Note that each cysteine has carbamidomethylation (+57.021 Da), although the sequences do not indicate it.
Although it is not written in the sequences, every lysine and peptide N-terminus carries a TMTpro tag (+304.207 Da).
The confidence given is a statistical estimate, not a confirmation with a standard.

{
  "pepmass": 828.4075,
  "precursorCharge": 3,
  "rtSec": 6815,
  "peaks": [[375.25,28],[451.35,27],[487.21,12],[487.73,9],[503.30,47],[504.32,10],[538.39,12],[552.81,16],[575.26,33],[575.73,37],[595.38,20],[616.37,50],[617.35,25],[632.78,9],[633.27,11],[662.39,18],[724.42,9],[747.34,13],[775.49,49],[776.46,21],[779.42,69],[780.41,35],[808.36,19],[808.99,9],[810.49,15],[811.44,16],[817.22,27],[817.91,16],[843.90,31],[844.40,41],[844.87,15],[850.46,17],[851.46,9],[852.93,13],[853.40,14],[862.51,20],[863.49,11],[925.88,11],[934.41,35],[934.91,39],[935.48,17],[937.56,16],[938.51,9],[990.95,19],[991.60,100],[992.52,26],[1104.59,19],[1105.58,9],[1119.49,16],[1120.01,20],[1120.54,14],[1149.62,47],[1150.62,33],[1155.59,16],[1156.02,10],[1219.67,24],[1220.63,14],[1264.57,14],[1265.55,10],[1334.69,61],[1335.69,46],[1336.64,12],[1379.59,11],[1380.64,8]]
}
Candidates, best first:
- ELDLSELDDPDSAYLQEAR (near certain, 99%)
Modifications: only the fixed ones
Chemical formula: C100[13C]7H168N24[15N]2O41
Monoisotopic mass: 2482.2036 Da
Mass error: -1.2 ppm
Matched intensity: 71%
Cleavages seen: 14 of 18
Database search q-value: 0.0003
Protein: Death domain-associated protein 6 (DAXX, Q9UER7)
Location: 209-227
Taxon: Homo sapiens
Peak assignments:
375.25  y3 +EAR
503.30  y4 +Q
616.37  y5 +L
779.42  y6 +Y
850.46  y7 +A
937.56  y8 +S
1149.62  y10 +PD
575.73  y10 2+
1264.57  y11 +D
632.78  y11 2+
1379.59  y12 +D
747.34  y13 2+ +L
811.44  y14 2+ +E
662.39  b3 +ELD
775.49  b4 +L
862.51  b5 +S
991.60  b6 +E
1104.59  b7 +L
1219.67  b8 +D
1334.69  b9 +D
853.40  b13 2+
934.91  b14 2+ +Y
990.95  b15 2+ +L
1119.49  b17 2+ +QE
843.90  b13-H2O 2+
504.32  y4 isotope
617.35  y5 isotope
776.46  b4 isotope
780.41  y6 isotope
851.46  y7 isotope
863.49  b5 isotope
938.51  y8 isotope
992.52  b6 isotope
1105.58  b7 isotope
1150.62  y10 isotope
1220.63  b8 isotope
1265.55  y11 isotope
1335.69  b9 isotope
1380.64  y12 isotope

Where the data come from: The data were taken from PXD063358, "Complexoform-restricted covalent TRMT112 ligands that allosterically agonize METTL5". Biological source: Homo sapiens. The sample: strain: Ramos; material: cells; extract: streptavidin enrichment of probe-labelled proteins (protein-directed ABPP); method: TMT multiplex, MS3, Orbitrap; multiplexed conditions: DMSO or competitors FWG-1A, FWG-1B, FWG-2A, FWG-2B (50 µM, 3 h) followed by alkyne probes FWG-3A, FWG-3B, FWG-4A, FWG-4B (10 µM, 1 h); fraction: 03. Enzyme: trypsin. The technique used to fragment the peptides was CID. MS2 resolution: low (0.5 m/z tolerance).